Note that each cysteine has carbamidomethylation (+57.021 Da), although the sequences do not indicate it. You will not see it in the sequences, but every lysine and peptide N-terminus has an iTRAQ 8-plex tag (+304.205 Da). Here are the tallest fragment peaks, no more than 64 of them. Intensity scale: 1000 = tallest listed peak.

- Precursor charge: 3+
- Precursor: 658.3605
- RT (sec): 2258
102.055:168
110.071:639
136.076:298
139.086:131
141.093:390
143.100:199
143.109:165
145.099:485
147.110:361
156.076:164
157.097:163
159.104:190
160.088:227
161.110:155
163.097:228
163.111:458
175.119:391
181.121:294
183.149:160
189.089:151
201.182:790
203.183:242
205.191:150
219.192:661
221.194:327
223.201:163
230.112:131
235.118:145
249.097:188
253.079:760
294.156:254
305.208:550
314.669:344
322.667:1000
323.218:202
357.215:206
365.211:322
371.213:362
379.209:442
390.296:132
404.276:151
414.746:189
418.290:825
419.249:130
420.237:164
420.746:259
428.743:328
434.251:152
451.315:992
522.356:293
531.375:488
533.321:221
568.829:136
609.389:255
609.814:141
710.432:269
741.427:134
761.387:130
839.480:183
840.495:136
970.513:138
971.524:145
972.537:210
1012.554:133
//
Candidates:
1. EHGLVFM[Oxidation]ETSAK 99%
PTMs: oxidation on M7; Elemental formula: C73[13C]14H141N21[15N]2O26S; Theoretical neutral mass: 1972.0549 Da; Mass error: +2.4 ppm; Species: Penaeus vannamei
Peak labels: 102.055 [imm. E], 110.071 [imm. H], 314.669 [b3++], 371.213 [b4++], 420.237 [y5++], 420.746 [b5++], 434.251 [b1], 451.315 [y1], 522.356 [y2], 609.389 [y3], 710.432 [y4], 741.427 [b4], 839.480 [y5], 840.495 [b5]

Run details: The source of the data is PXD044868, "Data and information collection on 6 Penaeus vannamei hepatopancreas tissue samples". Source species: Penaeus vannamei. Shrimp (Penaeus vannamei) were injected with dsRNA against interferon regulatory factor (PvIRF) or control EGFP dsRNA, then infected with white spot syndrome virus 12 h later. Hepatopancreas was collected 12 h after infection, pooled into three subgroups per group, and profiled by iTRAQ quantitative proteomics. Sample conditions: material: hepatopancreas; treatment: white spot syndrome virus infection; time: 12 h post infection. Protein cleavage by trypsin. Spectra were acquired on Q Exactive HF.